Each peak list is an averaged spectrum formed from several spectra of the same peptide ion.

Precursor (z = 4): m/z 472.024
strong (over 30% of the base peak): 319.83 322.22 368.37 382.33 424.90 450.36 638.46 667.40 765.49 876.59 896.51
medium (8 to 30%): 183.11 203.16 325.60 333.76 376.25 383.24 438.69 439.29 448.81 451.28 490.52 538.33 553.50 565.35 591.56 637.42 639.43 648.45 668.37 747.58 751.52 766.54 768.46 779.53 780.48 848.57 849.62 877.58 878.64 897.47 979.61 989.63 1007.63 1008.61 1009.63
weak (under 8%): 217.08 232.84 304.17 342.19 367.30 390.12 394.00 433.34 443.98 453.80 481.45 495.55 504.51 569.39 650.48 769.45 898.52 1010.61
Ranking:
  IPLREGLPLMVTDFRK 99%
Mods: none
Chemical formula: C86H145N23O22S
Monoisotopic mass: 1884.0655 Da
Bond coverage: 6 of 15
Stretches of unproven order: I1-L7, V11-T12, F14-K16
Marked peaks: a2 183.11 | b6++ or y5++ 333.76 | y3-NH3 433.34 | b8++ 438.69 | y7++ 448.81 | y3 450.36 | y3 isotope 451.28 | b9++ 495.55 | y4 565.35 | a6 or y11++ 638.46 | b6-H2O or y5-H2O 648.45 | a7 751.52 | y6 765.49 | y6 isotope 766.54 | b7 779.53 | b7 isotope 780.48 | b8 876.59 | b8 isotope 877.58 | y7 896.51 | y7 isotope 897.47 | b9 989.63 | y8 1009.63 | y8 isotope 1010.61

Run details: Species: Zea mays. Tandem mass spectra were obtained by HCD. Fragment tolerance: 0.5 m/z.